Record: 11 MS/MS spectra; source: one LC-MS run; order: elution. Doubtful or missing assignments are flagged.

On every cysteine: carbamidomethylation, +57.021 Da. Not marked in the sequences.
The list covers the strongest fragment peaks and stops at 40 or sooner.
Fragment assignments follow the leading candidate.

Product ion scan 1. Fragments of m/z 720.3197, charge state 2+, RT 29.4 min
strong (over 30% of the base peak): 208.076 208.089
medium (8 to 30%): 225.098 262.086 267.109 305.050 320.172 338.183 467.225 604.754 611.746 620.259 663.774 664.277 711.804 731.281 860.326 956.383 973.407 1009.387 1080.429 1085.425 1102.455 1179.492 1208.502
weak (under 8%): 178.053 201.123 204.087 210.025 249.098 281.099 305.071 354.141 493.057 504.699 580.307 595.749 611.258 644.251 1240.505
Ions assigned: b2 (201.123); internal-SH (225.098); internal-HE-H2O (249.098); internal-HE (267.109); b3-H2O (320.172); b3 (338.183); internal-SHE (354.141); b4 (467.225); b5 (580.307); b11-H2O^2 (595.749); b11^2 (604.754); y11-H2O^2 (611.258); y11-NH3^2 (611.746); y11^2 (620.259); y6 (644.251); y12^2 (663.774); y12^2 13C (664.277); parent-NH3^2 (711.804); y7 (731.281); y8 (860.326); y9-NH3 (956.383); y9 (973.407); y10-NH3 (1085.425); y10 (1102.455); b11 (1208.502)
Assignment: ISHELESSSSEVN and a sodium ion in place of a proton (+21.982 Da), position not fixed by the fragments
Confidence in the match: highly likely
Other candidates: none close

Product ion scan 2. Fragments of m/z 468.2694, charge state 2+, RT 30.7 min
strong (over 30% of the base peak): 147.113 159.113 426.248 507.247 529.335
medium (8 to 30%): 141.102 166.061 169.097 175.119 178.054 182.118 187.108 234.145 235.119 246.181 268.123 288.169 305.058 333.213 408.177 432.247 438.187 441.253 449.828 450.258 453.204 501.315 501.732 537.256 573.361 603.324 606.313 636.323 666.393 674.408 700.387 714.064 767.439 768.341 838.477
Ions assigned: a2 (141.102); y1 (147.113); b2 (169.097); y2 (234.145); y3 (333.213); y5 (529.335); b6 (603.324); y6 (666.393); y7 (767.439); y8 (838.477)
Assignment: PATHPVVSK
Confidence in the match: almost certain
Other candidates: none close
Calculated mass: 934.5236 Da | Stretches of unproven order: P5-V6

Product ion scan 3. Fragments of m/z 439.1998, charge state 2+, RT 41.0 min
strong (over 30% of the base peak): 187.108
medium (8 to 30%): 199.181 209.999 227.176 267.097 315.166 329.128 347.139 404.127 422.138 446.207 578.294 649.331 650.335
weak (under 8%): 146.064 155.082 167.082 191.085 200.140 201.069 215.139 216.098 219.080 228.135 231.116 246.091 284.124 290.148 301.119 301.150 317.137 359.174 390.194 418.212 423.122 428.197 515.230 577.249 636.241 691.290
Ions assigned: y2 (187.108); a2 (191.085); internal-QV-CO (200.140); b2-H2O (201.069); internal-SQ (216.098); b2 (219.080); internal-QV (228.135); internal-VM (231.116); internal-MN (246.091); y3-NH3 (284.124); y3 (301.150); internal-SQV (315.166); b3-H2O (329.128); b3 (347.139); internal-QVM (359.174); a4 (418.212); b4-H2O (428.197); b4 (446.207); b5 (577.249); b6 (691.290)
Assignment: MSQVMNPA
Confidence in the match: almost certain
Other candidates: none close
Calculated mass: 876.3834 Da | Stretches of unproven order: M1-S2, P7-A8

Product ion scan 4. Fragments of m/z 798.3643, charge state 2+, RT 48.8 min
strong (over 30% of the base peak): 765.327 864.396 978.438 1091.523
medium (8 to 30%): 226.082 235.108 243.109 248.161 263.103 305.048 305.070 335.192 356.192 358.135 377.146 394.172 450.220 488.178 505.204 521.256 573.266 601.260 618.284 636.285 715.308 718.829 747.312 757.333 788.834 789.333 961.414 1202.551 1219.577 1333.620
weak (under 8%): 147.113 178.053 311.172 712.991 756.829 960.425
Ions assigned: y1 (147.113); a2 (235.108); internal-NQ (243.109); y2 (248.161); b2 (263.103); y3 (335.192); internal-NQL (356.192); internal-DNQ (358.135); b3 (377.146); y4 (450.220); b4-NH3 (488.178); b4 (505.204); y5 (521.256); b5-NH3 (601.260); b5 (618.284); y6 (636.285); b6-NH3 (715.308); y7-H2O (747.312); y7 (765.327); y8 (864.396); y9-NH3 (961.414); y9 (978.438); y10 (1091.523); y11-NH3 (1202.551); y11 (1219.577); y12 (1333.620)
Assignment: FDNQLNVEDADSTK
Confidence in the match: almost certain
Other candidates: none close
Calculated mass: 1594.7111 Da | Stretches of unproven order: F1-D2

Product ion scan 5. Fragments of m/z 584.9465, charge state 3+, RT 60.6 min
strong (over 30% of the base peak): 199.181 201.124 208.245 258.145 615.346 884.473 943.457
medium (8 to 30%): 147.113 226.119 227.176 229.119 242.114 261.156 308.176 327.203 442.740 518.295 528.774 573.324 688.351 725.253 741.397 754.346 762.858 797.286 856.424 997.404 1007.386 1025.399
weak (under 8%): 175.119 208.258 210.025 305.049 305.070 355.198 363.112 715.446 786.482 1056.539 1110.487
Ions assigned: y1 (147.113); a2 (201.124); b2 (229.119); internal-PGS (242.114); internal-GSI (258.145); y2 (261.156); y6^2 (308.176); internal-SLPG (355.198); y5 (518.295); y6 (615.346); b6 (725.253); y14-NH3^2 (754.346); y14^2 (762.858); a9 (997.404); b9-H2O (1007.386); b9 (1025.399)
Assignment: DICEGQVNSLPGSINK and a sodium ion in place of a proton (+21.982 Da), position not fixed by the fragments
Confidence in the match: about even
Other candidates: none close

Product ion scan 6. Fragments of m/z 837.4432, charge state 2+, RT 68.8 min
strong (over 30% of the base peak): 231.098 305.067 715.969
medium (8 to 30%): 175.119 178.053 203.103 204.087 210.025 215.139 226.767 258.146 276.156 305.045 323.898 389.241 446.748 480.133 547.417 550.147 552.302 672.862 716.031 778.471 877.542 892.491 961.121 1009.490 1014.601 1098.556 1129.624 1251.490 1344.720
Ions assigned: a2 (203.103); b2 (231.098); y2-H2O (258.146); y2 (276.156); y3 (389.241); y4 (552.302); y11^2 (672.862); y6 (778.471); y7 (877.542); b9 (1009.490); y8 (1014.601); y9 (1129.624); y11 (1344.720)
Assignment: TEVNTN(deam)HVLIYIEK
Confidence in the match: highly likely
Other candidates: TEVN(deam)TNHVLIYIEK (less likely)
Calculated mass: 1672.8672 Da | Stretches of unproven order: T1-E2, N4-T5, E13-K14

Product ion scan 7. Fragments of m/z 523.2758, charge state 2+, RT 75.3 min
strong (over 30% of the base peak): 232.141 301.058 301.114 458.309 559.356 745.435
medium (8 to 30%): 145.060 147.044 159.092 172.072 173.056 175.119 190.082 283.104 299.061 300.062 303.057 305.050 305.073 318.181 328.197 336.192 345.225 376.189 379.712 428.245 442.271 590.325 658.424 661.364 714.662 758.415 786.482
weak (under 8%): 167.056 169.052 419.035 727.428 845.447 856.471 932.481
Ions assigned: a2 (145.060); immonium W (159.092); b2 (173.056); y1 (175.119); y2 (232.141); b3-H2O (283.104); b3 (301.114); y3-NH3 (328.197); y3 (345.225); y7-H2O^2 (428.245); y4 (458.309); y5 (559.356); y6-H2O (727.428); y6 (745.435); y7-NH3 (856.471)
Assignment: N(deam)GQWTLIGR
Confidence in the match: almost certain
Other candidates: none close
Calculated mass: 1044.5352 Da | Stretches of unproven order: N1-G2

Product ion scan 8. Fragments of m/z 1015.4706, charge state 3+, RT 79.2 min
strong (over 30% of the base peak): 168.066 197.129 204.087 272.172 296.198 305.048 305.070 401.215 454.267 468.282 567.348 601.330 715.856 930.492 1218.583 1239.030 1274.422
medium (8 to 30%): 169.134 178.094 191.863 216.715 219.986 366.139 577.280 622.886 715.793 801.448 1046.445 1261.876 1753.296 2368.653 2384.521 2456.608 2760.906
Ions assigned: y2 (272.172); internal-PVV (296.198); y3 (401.215); b5 (468.282); b6 (567.348); y5 (601.330); y7 (801.448); y8 (930.492); y10 (1218.583); y21^2 (1239.030)
Assignment: SALPVVPCQGPSCQDQTCQETVSLEPR isolated at M+1
Confidence in the match: highly likely
Other candidates: none close
Calculated mass: 3042.3845 Da | Stretches of unproven order: S1-V5, P7-T17, C18-Q19, T21-V22, S23-L24, P26-R27

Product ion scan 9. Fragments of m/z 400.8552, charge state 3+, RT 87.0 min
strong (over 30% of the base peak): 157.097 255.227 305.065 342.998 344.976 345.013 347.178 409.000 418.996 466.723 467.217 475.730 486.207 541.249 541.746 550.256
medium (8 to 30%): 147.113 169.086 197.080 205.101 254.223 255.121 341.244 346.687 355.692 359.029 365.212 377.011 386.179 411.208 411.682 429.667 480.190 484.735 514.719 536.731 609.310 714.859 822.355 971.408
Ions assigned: no assignments
Assignment: not identified

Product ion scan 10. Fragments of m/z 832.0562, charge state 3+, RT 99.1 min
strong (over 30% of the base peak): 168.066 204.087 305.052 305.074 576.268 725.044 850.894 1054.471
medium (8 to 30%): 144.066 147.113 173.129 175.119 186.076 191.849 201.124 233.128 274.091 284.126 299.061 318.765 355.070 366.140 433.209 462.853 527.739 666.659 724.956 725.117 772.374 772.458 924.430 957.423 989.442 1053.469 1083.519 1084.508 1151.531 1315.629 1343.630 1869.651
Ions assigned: no assignments
Assignment: no confident match

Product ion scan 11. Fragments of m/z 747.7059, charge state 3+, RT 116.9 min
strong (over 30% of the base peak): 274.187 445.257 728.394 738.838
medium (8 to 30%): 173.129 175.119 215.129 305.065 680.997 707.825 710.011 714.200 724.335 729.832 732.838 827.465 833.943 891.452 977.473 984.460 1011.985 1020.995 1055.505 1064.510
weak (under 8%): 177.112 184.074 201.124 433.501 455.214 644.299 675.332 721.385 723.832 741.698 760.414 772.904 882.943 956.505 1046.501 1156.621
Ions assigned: no assignments
Assignment: unidentified

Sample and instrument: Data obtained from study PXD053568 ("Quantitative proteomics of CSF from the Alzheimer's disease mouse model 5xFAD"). Organism of origin: Mus musculus. 5 µL CSF digested with LysC/trypsin in ammonium bicarbonate with deoxycholate, reduced and alkylated, STAGE-tip C18 desalting; EASY-nLC 1000, 120 min gradient, Q Exactive HF, DDA and DIA; label-free quantification. The peptides result from digestion with trypsin. Spectra from Q Exactive HF, fragmentation method HCD.